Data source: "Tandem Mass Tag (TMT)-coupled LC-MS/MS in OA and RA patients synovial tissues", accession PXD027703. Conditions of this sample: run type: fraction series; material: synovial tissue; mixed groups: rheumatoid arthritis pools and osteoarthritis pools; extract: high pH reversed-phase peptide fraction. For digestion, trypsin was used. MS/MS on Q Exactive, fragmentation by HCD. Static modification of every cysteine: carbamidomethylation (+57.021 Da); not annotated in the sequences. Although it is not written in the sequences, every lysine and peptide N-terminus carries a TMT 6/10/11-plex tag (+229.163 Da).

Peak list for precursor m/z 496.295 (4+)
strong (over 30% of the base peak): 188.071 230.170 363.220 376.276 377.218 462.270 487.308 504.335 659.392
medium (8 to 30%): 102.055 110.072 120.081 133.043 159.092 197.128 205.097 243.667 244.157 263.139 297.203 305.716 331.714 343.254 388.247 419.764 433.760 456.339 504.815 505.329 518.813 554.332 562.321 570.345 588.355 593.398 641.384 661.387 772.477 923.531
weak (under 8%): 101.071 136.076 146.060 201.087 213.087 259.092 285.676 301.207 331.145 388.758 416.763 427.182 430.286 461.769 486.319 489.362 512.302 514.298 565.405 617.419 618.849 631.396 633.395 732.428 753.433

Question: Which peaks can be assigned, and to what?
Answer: y1 at 376.276, y2 at 504.335, y3 at 617.419, b1 at 343.254, b2 at 456.339, b3 at 593.398, b3++ at 297.203, b4 at 753.433, b4++ at 377.218, b5++ at 433.760, b6 at 923.531, b6++ at 462.270, b7++ at 518.813, b8++ at 554.332, b9++ at 618.849, y2-NH3 at 487.308, y2-NH3++ at 244.157, a3 at 565.405, precursor+++ at 661.387, internal AE at 201.087, internal EE at 259.092, internal CLG at 331.145, Q immonium at 101.071, E immonium at 102.055, H immonium at 110.072, C(cam) immonium at 133.043, tag ion at 230.170

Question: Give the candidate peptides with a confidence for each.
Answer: ILHCLGLAEEIQK [0.99]

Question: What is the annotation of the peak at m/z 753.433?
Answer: Identity of m/z 753.433: b4 - the first 4 residues (ILHC), charge 1+.

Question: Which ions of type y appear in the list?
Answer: y1, y2 and y3.

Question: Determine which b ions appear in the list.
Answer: b1, b2, b3, b4, b5, b6, b7, b8 and b9.

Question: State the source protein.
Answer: Biliverdin reductase A (BLVRA, P53004), residues 278 to 290.